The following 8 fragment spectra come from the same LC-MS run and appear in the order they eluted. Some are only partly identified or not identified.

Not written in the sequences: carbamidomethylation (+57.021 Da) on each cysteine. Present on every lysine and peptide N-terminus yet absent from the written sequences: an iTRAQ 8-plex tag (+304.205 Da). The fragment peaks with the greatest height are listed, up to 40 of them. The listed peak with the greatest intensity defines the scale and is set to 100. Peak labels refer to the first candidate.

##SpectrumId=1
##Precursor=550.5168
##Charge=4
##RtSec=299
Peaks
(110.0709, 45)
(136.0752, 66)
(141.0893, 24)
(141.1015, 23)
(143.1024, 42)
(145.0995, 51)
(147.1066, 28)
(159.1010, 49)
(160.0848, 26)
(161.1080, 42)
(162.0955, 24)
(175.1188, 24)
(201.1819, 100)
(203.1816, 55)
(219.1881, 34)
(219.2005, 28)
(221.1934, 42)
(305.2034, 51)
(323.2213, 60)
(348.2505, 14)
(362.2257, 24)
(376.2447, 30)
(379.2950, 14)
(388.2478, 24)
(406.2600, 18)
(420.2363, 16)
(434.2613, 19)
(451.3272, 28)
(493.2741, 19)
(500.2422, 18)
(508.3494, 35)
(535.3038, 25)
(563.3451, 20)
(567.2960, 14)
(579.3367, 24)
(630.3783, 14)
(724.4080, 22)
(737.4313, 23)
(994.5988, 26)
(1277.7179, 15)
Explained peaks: none made
Interpretation: unknown

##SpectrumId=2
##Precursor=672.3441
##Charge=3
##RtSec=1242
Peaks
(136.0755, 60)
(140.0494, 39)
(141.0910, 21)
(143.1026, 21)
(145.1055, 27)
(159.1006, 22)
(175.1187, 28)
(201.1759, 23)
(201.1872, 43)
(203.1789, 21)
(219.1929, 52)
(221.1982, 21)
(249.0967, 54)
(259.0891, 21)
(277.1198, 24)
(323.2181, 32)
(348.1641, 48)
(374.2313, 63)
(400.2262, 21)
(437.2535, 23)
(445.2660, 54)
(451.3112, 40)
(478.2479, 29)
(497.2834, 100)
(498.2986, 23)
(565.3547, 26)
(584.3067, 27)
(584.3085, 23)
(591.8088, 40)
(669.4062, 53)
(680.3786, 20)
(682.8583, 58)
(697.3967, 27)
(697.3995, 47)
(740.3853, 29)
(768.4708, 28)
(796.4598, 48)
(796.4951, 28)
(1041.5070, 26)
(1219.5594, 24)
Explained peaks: none made
Interpretation: no reliable match

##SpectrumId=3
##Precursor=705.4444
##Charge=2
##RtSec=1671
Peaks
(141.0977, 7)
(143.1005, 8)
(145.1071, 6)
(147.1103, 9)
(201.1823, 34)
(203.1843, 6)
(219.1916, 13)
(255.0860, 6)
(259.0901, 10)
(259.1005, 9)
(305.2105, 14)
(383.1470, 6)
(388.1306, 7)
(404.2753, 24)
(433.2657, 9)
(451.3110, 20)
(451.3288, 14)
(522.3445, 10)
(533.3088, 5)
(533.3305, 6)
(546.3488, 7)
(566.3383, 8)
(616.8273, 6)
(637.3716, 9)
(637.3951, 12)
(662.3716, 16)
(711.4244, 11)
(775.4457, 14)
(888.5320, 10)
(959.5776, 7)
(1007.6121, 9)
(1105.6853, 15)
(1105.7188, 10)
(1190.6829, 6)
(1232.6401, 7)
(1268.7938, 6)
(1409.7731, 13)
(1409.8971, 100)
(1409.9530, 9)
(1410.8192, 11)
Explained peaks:
305.2105	whole tag
404.2753	b1
451.3110	y1
533.3305	b2
662.3716	b3
775.4457	b4
888.5320	b5
959.5776	b6
Interpretation: VEELIAK, 0.75; or anything else, 0.25

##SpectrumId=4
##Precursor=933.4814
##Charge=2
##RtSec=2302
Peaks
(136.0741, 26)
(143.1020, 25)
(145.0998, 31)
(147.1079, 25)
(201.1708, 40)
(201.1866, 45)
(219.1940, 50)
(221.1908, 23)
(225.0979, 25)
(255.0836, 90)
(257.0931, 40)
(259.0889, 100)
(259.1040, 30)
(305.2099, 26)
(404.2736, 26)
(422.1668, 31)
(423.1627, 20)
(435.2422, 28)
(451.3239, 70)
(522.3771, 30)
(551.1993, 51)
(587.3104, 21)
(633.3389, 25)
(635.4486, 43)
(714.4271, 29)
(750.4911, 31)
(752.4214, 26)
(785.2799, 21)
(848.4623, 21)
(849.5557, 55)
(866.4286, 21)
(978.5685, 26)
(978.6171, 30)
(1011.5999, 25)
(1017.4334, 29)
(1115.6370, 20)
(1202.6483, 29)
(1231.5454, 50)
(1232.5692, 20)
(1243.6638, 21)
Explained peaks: none made
Interpretation: no confident match

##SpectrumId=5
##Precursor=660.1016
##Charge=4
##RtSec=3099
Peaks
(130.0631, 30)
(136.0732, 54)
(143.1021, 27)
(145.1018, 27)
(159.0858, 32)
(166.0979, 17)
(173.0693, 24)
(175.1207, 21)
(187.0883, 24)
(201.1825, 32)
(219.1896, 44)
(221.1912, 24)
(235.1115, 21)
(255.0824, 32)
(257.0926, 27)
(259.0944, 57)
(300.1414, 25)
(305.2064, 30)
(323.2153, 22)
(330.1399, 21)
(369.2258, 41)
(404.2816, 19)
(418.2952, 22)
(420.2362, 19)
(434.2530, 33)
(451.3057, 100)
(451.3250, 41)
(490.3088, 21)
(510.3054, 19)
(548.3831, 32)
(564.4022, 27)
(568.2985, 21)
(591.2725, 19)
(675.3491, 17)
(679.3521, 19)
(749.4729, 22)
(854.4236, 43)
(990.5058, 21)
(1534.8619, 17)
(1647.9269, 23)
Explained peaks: none made
Interpretation: no peptide assigned

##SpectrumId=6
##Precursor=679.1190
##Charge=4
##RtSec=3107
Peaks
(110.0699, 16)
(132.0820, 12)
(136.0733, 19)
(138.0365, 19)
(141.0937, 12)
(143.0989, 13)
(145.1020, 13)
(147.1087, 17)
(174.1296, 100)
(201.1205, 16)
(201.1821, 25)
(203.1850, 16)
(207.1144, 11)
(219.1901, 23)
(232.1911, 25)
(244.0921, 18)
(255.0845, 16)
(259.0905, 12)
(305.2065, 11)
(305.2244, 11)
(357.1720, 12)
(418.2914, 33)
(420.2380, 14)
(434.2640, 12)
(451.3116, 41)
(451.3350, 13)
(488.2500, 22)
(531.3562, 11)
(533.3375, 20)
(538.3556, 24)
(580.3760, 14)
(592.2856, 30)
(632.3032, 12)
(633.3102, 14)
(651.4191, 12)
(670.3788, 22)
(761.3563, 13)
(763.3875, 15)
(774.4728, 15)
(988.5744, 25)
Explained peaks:
418.2914	b1
451.3116	y1
774.4728	b4
988.5744	b6
Interpretation: IIQDVDLASIEDGSMELEK, 0.60; or anything else, 0.40

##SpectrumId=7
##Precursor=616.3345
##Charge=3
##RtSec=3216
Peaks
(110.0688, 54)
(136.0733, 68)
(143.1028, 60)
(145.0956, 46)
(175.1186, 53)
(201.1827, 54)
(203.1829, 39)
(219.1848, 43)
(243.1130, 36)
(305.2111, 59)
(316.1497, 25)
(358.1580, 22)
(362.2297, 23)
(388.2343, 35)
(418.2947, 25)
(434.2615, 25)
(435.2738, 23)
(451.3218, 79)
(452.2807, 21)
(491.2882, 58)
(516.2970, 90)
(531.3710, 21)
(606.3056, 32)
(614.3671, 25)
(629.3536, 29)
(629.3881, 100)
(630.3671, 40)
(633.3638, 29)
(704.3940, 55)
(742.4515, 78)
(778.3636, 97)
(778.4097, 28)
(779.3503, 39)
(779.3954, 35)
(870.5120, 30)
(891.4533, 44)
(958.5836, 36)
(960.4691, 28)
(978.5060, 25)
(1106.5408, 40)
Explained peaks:
175.1186	y1
305.2111	whole tag
388.2343	y3
491.2882	b1
516.2970	y4
742.4515	y6
870.5120	y7
960.4691	b6-NH3
Interpretation: WDGNLSQLLQNVR, 0.70; or anything else, 0.30

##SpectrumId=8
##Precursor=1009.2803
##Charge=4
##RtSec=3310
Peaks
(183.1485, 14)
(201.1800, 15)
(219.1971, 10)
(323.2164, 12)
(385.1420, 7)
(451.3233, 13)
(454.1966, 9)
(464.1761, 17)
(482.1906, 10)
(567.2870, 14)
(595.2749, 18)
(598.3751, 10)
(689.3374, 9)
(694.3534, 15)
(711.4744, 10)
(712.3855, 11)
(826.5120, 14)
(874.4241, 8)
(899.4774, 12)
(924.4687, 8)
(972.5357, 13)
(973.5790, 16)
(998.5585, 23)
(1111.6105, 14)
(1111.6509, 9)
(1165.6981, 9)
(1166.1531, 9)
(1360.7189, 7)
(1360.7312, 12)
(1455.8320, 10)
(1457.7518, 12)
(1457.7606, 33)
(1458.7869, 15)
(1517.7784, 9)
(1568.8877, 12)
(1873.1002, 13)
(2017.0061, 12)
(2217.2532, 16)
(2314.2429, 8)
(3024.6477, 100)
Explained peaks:
712.3855	y6
924.4687	b13-NH3++
972.5357	y8
1360.7189	y11
1457.7518	y12
1517.7784	b10
Interpretation: QFIDEDHTLNFTVPIYEPLPPQYFIHVVSDR, 0.60; or anything else, 0.40

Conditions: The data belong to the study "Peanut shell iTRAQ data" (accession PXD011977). The sample comes from Arachis hypogaea. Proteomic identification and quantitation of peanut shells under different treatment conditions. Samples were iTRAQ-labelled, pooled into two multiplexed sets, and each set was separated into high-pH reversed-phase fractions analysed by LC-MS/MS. The proteins had been digested by trypsin. For these measurements the instrument was TripleTOF 5600.